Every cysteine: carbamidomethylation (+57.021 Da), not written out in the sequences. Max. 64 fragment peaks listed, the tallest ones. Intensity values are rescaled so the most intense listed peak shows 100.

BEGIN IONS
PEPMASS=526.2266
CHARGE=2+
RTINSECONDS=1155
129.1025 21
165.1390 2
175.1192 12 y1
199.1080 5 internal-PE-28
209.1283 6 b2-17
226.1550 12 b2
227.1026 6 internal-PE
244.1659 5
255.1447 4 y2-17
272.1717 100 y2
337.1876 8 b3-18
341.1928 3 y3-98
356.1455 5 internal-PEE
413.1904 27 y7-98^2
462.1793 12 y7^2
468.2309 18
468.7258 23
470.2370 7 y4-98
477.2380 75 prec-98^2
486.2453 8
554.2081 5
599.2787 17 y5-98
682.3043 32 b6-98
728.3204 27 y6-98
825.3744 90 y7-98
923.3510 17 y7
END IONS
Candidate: KPEEES[Phospho]PR, high
Molecular formula: C40H67N12O19P | Precursor mass error: +0.3 ppm | Bond coverage: 4 of 7 | Protein match: Nuclear autoantigenic sperm protein (NASP, P49321) | Residues: 721-728 | Organism: Homo sapiens | Order not shown by the fragments: E3-S6

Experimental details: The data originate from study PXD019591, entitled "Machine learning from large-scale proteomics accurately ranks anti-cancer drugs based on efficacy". Sampled organism(s): Homo sapiens. Conditions of this sample: material: cancer cell line. The proteins had been digested by trypsin. Measured on Q Exactive Plus.